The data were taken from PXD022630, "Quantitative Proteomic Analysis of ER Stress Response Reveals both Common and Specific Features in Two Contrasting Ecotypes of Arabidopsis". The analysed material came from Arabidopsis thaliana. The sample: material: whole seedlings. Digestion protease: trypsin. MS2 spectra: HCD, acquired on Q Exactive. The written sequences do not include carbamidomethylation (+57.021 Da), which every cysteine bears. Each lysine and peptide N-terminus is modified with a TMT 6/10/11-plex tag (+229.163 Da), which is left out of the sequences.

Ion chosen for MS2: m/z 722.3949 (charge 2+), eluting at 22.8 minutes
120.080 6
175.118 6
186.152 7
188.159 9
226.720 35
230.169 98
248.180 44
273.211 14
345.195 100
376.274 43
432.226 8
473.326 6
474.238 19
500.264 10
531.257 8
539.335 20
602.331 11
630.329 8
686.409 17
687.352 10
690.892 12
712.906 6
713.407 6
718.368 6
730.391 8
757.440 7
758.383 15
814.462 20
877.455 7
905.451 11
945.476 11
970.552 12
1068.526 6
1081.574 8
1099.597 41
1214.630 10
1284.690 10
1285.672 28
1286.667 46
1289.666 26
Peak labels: 376.274 y1 +K | 539.335 y2 +Y | 686.409 y3 +F | 757.440 y4 +A | 814.462 y5 +G | 970.552 y7 +GV | 1099.597 y8 +E | 345.195 b1 +N(+0.98) | 474.238 b2 +E | 531.257 b3 +G | 630.329 b4 +V | 687.352 b5 +G | 758.383 b6 +A | 905.451 b7 +F | 1068.526 b8 +Y | 1081.574 y8-H2O | 602.331 a4 | 730.391 a6 | 877.455 a7 | 120.080 F immonium | 230.169 cleaved tag
Best hit: N(+0.98)EGVGAFYK [99%]
Mods: deamidation on N1
Elemental formula: C61[13C]8H104N12[15N]2O19
Monoisotopic mass: 1442.7811 Da
Error: -4.1 ppm
Intensity explained: 61%
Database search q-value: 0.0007
Precursor neutral mass: 1442.775 Da